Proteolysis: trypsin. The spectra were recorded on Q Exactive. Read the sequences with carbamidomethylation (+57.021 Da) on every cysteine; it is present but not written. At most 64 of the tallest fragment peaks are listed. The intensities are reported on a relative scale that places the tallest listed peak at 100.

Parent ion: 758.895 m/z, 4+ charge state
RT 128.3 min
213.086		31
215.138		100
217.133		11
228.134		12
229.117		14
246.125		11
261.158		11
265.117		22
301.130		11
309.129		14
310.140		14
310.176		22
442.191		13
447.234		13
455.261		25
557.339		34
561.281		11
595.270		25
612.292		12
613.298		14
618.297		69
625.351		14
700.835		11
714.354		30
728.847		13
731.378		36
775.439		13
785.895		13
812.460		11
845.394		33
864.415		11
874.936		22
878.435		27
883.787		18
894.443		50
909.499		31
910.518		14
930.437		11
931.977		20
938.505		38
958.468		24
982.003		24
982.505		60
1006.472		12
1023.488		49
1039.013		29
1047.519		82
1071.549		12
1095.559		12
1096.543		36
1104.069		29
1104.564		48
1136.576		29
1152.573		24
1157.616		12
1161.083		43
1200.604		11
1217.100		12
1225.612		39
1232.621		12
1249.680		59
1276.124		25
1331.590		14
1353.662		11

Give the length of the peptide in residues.
Residues: 26.

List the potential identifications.
* TILGPTENIMTINRNDLLEYIGNHYK - 99%

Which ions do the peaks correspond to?
b2 215.138 | internal NI 228.134 | internal DL 229.117 | internal HY 301.130 | internal GNH 309.129 | y2 310.176 | internal PTEN 442.191 | y3 447.234 | y4 561.281 | y5 618.297 | y6-NH3 714.354 | y6 731.378 | y14++ 874.936 | y7 894.443 | y16++ 982.003 | y8-NH3 1006.472 | y8 1023.488 | y17-NH3++ 1039.013 | y17++ 1047.519 | y18-NH3++ 1095.559 | y18++ 1104.069 | y18++ M+1 1104.564 | y9 1136.576 | y19-NH3++ 1152.573 | y19++ 1161.083 | y20-NH3++ 1217.100 | y20++ 1225.612 | y10-NH3 1232.621 | y21++ 1276.124 | b24-NH3++ 1353.662

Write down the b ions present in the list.
b2.

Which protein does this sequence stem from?
PMPCB (MEDL_52818, A0A8S3U3K4), residues 197 to 222; the same sequence is also encoded elsewhere (other genes: 1).

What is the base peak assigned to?
The ion at m/z 215.138 is b2, corresponding to the first 2 residues (TI), charge 1+.